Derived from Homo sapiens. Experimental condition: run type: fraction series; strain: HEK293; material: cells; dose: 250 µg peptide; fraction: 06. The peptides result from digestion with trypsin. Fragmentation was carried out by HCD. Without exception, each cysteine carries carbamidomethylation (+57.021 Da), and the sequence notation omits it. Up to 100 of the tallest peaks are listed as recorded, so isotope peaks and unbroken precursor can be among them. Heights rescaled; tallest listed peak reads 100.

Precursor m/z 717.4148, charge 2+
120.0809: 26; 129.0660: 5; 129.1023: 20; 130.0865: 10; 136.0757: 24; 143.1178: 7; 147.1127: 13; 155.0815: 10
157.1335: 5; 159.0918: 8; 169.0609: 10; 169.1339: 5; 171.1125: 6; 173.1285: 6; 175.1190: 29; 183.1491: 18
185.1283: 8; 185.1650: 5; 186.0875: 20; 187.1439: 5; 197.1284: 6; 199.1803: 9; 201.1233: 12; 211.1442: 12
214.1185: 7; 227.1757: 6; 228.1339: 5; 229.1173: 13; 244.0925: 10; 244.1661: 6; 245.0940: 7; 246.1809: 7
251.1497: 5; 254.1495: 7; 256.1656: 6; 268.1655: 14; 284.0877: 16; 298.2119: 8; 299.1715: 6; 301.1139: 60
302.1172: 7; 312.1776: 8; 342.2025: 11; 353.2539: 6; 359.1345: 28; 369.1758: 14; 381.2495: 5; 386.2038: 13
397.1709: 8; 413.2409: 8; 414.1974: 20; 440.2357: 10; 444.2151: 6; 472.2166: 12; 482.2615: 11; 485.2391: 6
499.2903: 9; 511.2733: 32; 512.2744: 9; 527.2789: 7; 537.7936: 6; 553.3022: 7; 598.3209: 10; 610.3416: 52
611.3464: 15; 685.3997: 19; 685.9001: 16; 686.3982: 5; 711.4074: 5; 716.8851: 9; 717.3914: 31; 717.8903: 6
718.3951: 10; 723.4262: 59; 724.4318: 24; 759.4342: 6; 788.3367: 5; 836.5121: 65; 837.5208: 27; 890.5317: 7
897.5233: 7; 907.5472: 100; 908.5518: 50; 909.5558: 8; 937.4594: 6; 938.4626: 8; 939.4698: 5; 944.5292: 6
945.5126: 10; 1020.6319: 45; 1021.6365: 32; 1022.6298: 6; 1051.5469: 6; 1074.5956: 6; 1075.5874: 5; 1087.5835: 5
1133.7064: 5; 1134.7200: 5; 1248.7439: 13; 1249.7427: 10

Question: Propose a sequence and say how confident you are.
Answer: GQDLLALIVAQHR (confidence 99%)

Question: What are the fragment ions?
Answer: 907.5472: y8, 836.5121: y7, 301.1139: b3, 723.4262: y6, 610.3416: y5, 908.5518: y8 iso1, 1020.6319: y9, 1021.6365: y9 iso1, 511.2733: y4, 175.1190: y1, 837.5208: y7 iso1, 724.4318: y6 iso1, 186.0875: b2, 414.1974: b4, 284.0877: b3-NH3, 611.3464: y5 iso1, 386.2038: a4, 1248.7439: y11, 229.1173: int. DL, 201.1233: int. DL-CO, 342.2025: int. DLL, 440.2357: y3, 1249.7427: y11 iso1, 244.0925: int. QD, 169.0609: b2-NH3, 598.3209: b6, 199.1803: int. LL-CO, 512.2744: y4 iso1, 499.2903: a5, 909.5558: y8 iso2, 312.1776: y2, 413.2409: int. DLLA, 397.1709: b4-NH3, 185.1283: int. LA, 298.2119: int. LLA, 302.1172: b3 iso1, 527.2789: b5, 143.1178: int. VA-CO, 299.1715: int. VAQ, 227.1757: int. LL, 171.1125: int. VA, 157.1335: int. LA-CO, 711.4074: b7, 1133.7064: y10